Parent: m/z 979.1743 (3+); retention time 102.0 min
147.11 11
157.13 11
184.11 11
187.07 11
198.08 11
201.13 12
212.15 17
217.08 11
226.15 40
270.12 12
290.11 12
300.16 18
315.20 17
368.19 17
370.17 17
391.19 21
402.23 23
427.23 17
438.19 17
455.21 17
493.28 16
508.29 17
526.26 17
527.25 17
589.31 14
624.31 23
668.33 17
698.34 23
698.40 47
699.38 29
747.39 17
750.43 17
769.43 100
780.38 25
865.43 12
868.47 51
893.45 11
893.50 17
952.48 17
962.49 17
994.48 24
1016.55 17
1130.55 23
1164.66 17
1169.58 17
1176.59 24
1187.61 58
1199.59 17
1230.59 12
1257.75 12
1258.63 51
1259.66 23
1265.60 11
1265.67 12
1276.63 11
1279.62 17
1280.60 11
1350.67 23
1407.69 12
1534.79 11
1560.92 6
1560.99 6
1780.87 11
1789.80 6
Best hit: DVPKPNVDELSALDALAGDFVAPAQSAPK (good)
Mods: none | Calculated monoisotopic mass: 2934.4975 Da | Mass error: +1.2 ppm | Cleavages seen: 10 of 28 | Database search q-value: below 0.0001 | Neutral mass: 2934.501 Da
Ion assignments:
mz,ion
226.15,y2-H2O
300.16,int ALD
368.19,int APAQ
402.23,y4
624.31,b12-H2O²⁺
668.33,int PNVDEL
698.40,y7
747.39,b14²⁺
750.43,b7
769.43,y8
865.43,b8
868.47,y9
952.48,b19-NH3²⁺
994.48,b9
1169.58,y12-H2O
1176.59,b11-H2O
1187.61,y12
1258.63,y13

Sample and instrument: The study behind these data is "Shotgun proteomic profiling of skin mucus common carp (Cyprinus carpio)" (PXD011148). Sampled organism(s): Cyprinus carpio. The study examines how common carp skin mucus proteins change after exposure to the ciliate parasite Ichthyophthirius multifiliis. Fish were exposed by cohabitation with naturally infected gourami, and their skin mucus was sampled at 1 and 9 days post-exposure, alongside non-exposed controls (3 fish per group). Experimental condition: material: skin mucus; treatment: Ichthyophthirius multifiliis exposure by cohabitation; time: 1 day post-exposure; group: exposed 1 day. Peptides were produced with trypsin as the protease. Spectra were acquired on TripleTOF 5600.